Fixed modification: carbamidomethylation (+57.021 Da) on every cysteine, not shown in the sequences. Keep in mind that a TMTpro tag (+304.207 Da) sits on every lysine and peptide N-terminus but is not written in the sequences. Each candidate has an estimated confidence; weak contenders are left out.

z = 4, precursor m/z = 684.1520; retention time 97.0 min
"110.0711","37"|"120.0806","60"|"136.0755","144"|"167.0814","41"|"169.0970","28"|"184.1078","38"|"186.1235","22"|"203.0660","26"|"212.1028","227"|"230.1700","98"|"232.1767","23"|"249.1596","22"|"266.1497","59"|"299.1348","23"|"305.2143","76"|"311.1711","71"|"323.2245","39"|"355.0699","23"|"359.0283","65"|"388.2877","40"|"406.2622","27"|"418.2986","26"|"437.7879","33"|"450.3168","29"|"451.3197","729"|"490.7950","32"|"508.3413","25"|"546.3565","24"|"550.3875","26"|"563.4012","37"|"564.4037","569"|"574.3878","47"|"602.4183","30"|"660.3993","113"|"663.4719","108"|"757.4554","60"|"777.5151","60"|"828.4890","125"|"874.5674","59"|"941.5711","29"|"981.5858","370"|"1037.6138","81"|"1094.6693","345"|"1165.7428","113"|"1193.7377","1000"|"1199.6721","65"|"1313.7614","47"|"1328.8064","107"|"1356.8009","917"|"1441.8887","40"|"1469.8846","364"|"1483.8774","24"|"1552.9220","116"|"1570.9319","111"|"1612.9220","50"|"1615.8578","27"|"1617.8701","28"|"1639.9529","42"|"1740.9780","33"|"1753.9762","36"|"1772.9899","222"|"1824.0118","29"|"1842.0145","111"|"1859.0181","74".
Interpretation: KEDLVYLTSDSPNVLK (99%)
Cleavages seen: 12 of 15
Observed mass: 2732.579 Da
Fragment assignments: 136.0755 Imm-Y | 184.1078 internal-PN-CO | 203.0660 internal-SD | 212.1028 internal-PN | 299.1348 internal-SPN | 305.2143 tag ion | 311.1711 internal-PNV | 437.7879 y5^2 | 451.3197 y1 | 564.4037 y2 | 663.4719 y3 | 777.5151 y4 | 874.5674 y5 | 981.5858 b3 | 1094.6693 b4 | 1165.7428 a5 | 1193.7377 b5 | 1328.8064 a6 | 1356.8009 b6 | 1441.8887 a7 | 1469.8846 b7 | 1552.9220 b8-H2O | 1570.9319 b8 | 1772.9899 b10 | 1842.0145 b11-H2O

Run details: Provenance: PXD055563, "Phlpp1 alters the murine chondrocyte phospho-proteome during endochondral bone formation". The sample under study is from Mus musculus. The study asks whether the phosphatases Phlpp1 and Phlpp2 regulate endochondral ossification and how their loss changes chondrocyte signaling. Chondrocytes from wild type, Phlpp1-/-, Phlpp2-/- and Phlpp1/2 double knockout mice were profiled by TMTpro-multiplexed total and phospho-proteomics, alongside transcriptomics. Conditions of this sample: material: chondrocytes; extract: total protein (unenriched); fraction: 08. Proteolysis: trypsin. The data come from Orbitrap Fusion Lumos.